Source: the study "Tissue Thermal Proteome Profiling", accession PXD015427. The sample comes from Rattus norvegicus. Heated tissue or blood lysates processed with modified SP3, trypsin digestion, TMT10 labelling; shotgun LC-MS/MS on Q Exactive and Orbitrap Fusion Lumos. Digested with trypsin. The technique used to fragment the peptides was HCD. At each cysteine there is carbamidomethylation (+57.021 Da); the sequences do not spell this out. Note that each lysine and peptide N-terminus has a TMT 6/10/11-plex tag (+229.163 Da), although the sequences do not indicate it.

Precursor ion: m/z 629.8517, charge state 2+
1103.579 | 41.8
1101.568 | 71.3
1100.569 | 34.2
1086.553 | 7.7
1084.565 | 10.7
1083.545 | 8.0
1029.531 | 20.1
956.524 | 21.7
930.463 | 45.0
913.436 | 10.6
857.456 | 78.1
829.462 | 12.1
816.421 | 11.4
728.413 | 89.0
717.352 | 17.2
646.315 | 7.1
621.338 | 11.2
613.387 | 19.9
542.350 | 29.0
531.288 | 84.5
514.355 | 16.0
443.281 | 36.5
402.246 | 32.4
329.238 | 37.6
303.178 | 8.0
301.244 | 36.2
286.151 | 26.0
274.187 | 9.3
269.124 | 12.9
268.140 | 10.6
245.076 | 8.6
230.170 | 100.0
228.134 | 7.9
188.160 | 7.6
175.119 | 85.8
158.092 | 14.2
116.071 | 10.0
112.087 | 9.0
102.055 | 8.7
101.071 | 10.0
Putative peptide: VNVADEVQR (0.99)
Mods: only the fixed ones | Molecular formula: C50[13C]4H92N15[15N]O18 | Calculated mass: 1257.6880 Da | Precursor mass error: +0.7 ppm | Bonds covered: 8 of 8 | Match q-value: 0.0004 | Protein: Beta-adducin (Add2, Q05764) | Residues: 443-451 | Taxon: Rattus norvegicus | Observed mass: 1257.689 Da | Residues whose order the peaks leave open: none
Fragment matches:
230.17: tag ion
728.41: b5
175.12: y1
531.29: y4
857.46: b6
930.46: y8
329.24: b1
443.28: b2
301.24: a1
402.25: y3
542.35: b3
286.15: y2-NH3
956.52: b7
613.39: b4
717.35: y6
514.36: a3
158.09: y1-NH3
829.46: a6
816.42: y7
621.34: parent-NH3++
913.44: y8-NH3
101.07: Q immonium
112.09: R-NH3 immonium
102.06: E immonium
245.08: internal DE
303.18: y2
228.13: internal VQ
646.32: y5